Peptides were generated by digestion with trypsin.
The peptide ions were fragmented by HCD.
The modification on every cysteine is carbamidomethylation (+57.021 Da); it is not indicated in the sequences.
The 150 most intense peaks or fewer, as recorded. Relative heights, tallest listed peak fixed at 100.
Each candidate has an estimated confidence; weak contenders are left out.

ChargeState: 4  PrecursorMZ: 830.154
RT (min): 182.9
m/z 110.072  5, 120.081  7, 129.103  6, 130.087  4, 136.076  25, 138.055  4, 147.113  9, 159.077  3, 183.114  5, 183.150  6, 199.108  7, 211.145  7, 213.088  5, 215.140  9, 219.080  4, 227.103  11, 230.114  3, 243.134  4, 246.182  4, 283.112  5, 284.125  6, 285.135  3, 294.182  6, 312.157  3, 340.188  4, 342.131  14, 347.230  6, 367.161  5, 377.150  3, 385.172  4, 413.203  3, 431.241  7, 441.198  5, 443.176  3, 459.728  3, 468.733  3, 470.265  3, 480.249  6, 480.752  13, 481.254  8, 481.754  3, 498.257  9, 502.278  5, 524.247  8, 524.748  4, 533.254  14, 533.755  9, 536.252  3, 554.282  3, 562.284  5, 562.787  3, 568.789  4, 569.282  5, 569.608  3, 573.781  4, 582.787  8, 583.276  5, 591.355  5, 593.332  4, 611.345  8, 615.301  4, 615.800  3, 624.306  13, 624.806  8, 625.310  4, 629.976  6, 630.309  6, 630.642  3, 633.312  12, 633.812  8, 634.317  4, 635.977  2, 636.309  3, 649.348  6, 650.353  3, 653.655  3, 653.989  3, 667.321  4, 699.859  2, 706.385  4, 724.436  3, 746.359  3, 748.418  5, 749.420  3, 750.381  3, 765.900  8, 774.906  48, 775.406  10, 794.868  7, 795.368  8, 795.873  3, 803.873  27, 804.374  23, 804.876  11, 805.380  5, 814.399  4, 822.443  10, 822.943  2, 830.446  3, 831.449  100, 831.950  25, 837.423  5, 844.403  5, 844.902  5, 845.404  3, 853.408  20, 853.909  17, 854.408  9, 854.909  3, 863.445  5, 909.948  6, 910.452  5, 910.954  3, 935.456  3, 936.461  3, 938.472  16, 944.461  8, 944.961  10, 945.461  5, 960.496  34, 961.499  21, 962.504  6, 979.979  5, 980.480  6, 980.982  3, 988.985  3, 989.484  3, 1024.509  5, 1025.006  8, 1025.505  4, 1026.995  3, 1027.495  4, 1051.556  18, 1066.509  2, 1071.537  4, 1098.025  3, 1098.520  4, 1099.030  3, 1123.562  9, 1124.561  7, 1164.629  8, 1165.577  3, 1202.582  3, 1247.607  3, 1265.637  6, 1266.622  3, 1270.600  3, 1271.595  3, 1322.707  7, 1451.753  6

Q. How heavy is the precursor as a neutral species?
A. Using (m/z − 1.00728) × 4, the mass is 3316.587 Da.

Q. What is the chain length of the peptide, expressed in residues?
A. Residue count: 29.

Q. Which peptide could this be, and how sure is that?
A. ELVDRHGEEVTPEDVLSAAM(ox)YPDVFAHFK [near certain, 99%]

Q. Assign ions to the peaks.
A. 110.072 = immonium H, 120.081 = immonium F, 129.103 = y1-H2O, 130.087 = y1-NH3, 136.076 = immonium Y, 147.113 = y1, 159.077 = internal SA, 199.108 = internal TP, 213.088 = internal PD, 215.140 = a2, 219.080 = internal AM(ox), 227.103 = internal PE, 230.114 = internal SAA, 243.134 = b2, 285.135 = internal HF, 294.182 = y2, 312.157 = internal PDV, 342.131 = internal PED, 377.150 = internal SAAM(ox), 431.241 = y3, 441.198 = internal PEDV, 443.176 = internal TPED, 459.728 = b8-H2O++, 468.733 = b8++, 480.752 = y8++, 481.254 = y8++ M+1, 481.754 = y8++ M+2, 502.278 = y4, 524.247 = b9-H2O++, 524.748 = b9-H2O++ M+1, 533.254 = b9++, 533.755 = b9++ M+1, 536.252 = b14+++, 554.282 = internal PEDVL, 562.284 = y9++, 562.787 = y9++ M+1, 573.781 = b10-H2O++, 582.787 = b10++, 624.306 = b11-H2O++, 624.806 = b11-H2O++ M+1, 625.310 = b11-H2O++ M+2, 633.312 = b11++, 633.812 = b11++ M+1, 634.317 = b11++ M+2, 635.977 = b17+++, 636.309 = b17+++ M+1, 649.348 = y5, 650.353 = y5 M+1, 667.321 = internal PDVFAH, 746.359 = b13++, 748.418 = y6, 749.420 = y6 M+1, 794.868 = b14-H2O++, 795.368 = b14-H2O++ M+1, 795.873 = b14-H2O++ M+2, 803.873 = b14++, 804.374 = b14++ M+1, 804.876 = b14++ M+2, 805.380 = b14++ M+3, 844.403 = b15-H2O++, 844.902 = b15-H2O++ M+1, 845.404 = b15-H2O++ M+2, 853.408 = b15++, 853.909 = b15++ M+1, 854.408 = b15++ M+2, 854.909 = b15++ M+3, 863.445 = y7, 909.948 = b16++, 910.452 = b16++ M+1, 910.954 = b16++ M+2, 936.461 = b8, 944.461 = b17-H2O++, 944.961 = b17-H2O++ M+1, 945.461 = b17-H2O++ M+2, 960.496 = y8, 961.499 = y8 M+1, 962.504 = y8 M+2, 979.979 = b18-H2O++, 980.480 = b18-H2O++ M+1, 980.982 = b18-H2O++ M+2, 988.985 = b18++, 989.484 = b18++ M+1, 1024.509 = b19++, 1025.006 = b19++ M+1, 1025.505 = b19++ M+2, 1026.995 = y18++, 1027.495 = y18++ M+1, 1098.025 = b20++, 1098.520 = b20++ M+1, 1099.030 = b20++ M+2, 1123.562 = y9, 1124.561 = y9 M+1, 1247.607 = b11-H2O, 1270.600 = y10, 1271.595 = y10 M+1

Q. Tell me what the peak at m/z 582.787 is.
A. m/z: 582.787 | Ion: b10++ | Description: the first 10 residues (ELVDRHGEEV), charge 2+

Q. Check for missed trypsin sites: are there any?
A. Missed cleavages: 1; C-terminal to R5.